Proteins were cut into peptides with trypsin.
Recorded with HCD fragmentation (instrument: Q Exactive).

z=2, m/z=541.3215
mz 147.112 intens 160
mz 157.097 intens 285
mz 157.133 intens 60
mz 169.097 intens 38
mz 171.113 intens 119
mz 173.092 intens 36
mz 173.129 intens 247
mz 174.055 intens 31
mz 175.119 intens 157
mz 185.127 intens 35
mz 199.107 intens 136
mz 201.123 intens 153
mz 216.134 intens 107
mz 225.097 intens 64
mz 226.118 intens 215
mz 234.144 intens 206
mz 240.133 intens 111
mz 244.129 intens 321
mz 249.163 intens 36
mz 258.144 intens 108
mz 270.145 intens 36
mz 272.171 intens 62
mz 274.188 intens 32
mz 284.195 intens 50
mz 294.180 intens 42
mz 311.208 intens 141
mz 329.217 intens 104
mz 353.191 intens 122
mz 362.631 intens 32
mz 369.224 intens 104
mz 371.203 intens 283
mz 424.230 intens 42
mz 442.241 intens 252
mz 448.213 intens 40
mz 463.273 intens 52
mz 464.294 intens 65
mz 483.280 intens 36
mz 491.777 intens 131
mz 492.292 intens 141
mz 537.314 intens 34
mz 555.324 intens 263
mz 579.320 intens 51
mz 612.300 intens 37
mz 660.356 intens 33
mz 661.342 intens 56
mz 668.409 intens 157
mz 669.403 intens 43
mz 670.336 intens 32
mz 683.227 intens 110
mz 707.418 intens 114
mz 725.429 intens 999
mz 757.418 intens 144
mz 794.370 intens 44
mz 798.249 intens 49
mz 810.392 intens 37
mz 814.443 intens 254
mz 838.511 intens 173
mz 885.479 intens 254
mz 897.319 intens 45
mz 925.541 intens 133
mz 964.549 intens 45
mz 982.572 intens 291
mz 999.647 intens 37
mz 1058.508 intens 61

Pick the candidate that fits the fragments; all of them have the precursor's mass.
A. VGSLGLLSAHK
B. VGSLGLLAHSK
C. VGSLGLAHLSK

B, sequence VGSLGLLAHSK. Count the b and y ions that match: 11 for A, 13 for B and 11 for C.

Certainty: high, 99%
Peak labels:
| m/z | ion |
|---|---|
| 147.112 | y1+ |
| 234.144 | y2+ |
| 371.203 | y3+ |
| 442.241 | y4+ |
| 555.324 | y5+ |
| 668.409 | y6+ |
| 725.429 | y7+ |
| 838.511 | y8+ |
| 925.541 | y9+ |
| 463.273 | y9++ |
| 982.572 | y10+ |
| 157.097 | b2+ |
| 244.129 | b3+ |
| 353.191 | y3-H2O+ |
| 424.230 | y4-H2O+ |
| 537.314 | y5-H2O+ |
| 707.418 | y7-H2O+ |
| 964.549 | y10-H2O+ |
| 483.280 | y10-NH3++ |
| 226.118 | b3-H2O+ |
| 216.134 | a3+ |
| 157.133 | int. LA-CO |
| 171.113 | int. LG |
| 173.129 | int. SL-CO |
| 185.127 | int. LA |
| 201.123 | int. SL |
| 225.097 | int. HS |
| 240.133 | int. GSL-H2O |
| 258.144 | int. GSL |
| 284.195 | int. LGL |